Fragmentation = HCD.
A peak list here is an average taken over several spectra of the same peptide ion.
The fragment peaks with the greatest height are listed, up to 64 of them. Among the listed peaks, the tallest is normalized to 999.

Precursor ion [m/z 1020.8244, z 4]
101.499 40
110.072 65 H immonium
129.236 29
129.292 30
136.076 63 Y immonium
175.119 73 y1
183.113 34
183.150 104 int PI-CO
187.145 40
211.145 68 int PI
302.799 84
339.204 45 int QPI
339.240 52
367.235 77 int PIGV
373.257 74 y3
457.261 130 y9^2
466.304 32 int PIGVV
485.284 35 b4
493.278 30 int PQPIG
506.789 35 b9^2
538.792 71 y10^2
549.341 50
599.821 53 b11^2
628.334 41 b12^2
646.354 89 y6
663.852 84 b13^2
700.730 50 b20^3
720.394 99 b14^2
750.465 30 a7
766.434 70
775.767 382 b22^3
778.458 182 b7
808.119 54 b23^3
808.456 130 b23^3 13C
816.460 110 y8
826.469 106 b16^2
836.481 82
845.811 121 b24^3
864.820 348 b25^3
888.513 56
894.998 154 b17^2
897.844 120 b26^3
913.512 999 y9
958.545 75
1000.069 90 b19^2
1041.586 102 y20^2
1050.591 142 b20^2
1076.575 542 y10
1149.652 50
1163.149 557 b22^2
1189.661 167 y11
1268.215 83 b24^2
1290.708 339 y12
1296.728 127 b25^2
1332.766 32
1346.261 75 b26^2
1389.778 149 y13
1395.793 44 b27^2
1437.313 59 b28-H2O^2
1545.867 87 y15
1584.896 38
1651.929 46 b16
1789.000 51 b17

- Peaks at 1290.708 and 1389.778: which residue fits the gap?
  gap=99.070; residue=valine (V); residue mass=99.068

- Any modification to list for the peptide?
  Nope.

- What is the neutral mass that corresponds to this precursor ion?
  The calculation (m/z − 1.00728) × 4 returns 4079.268 Da.

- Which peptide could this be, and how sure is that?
  RLNTPPVPHGEGALIVHPITPQPIGVVTIYPGISADVVR
Match probability: 99%

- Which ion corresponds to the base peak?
  m/z 913.512 is labelled y9, which refers to the last 9 residues (PGISADVVR), charge 1+.

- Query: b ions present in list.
  b4, b7, b9, b11, b12, b13, b14, b16, b17, b19, b20, b22, b23, b24, b25, b26 and b27.